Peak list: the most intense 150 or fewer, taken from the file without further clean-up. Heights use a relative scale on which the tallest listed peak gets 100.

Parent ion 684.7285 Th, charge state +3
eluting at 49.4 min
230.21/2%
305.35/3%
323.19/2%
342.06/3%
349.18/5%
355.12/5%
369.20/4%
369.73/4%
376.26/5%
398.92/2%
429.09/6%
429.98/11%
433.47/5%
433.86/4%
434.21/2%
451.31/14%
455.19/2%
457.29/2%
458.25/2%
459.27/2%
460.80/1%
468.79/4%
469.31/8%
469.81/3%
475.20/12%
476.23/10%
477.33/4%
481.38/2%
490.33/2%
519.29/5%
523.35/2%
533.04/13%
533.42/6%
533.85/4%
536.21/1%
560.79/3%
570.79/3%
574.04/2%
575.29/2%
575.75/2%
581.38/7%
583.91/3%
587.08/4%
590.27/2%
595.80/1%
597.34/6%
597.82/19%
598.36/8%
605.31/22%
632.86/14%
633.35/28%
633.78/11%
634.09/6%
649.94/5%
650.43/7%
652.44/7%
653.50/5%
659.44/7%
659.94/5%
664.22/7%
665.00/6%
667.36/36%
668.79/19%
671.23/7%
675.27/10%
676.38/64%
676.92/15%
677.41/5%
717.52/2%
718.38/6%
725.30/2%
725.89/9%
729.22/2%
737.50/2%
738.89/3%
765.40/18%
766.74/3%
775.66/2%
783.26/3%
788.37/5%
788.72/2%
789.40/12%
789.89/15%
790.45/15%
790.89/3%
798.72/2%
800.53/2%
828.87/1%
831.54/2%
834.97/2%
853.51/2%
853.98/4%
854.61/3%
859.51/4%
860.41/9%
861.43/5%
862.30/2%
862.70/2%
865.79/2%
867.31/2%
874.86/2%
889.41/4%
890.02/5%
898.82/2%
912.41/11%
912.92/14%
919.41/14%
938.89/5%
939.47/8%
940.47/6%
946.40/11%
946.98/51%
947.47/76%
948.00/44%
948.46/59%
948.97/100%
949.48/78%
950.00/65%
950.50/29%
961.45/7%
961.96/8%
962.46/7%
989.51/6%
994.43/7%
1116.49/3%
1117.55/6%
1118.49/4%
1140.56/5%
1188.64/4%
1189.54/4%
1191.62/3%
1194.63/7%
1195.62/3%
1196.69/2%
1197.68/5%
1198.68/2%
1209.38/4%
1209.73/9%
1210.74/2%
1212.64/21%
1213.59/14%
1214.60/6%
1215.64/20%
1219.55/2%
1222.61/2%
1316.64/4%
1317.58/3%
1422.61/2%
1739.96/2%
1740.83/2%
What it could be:
- [+304.2071]-K[+304.2071]QAQEAIAEQATR | 0.90
Molecular formula: C75[13C]14H152N22[15N]4O28
Precursor mass error: +0.8 ppm
Bond coverage: 8 of 12
Protein: Small ribosomal subunit protein uS2 (rpsB, A0A291QG86)
Residues: 74-86
Organism: Streptomyces formicae
Order not shown by the fragments: Q2-A3, A8-E9, A11-R13
What each peak is: 633.35: b6^2; 597.82: b5^2; 789.89: b9^2; 533.04: b4^2; 475.20: y4; 675.27: y6; 788.37: y7; 859.51: y8; 1116.49: y10; 457.29: y4-18; 737.50: b1; 853.51: b10^2

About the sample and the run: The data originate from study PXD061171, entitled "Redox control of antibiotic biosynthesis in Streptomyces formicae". Species sampled: Streptomyces formicae. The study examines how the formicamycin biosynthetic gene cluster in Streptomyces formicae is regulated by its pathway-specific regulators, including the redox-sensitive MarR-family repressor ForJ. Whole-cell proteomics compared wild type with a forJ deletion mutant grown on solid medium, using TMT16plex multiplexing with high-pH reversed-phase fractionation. Sample conditions: material: whole-cell biomass; medium: SFM agar; time: 5 days growth. Digest: trypsin. Instrument and fragmentation method: Orbitrap Eclipse, CID. Fragment masses are of low resolution, good to about 0.5 m/z.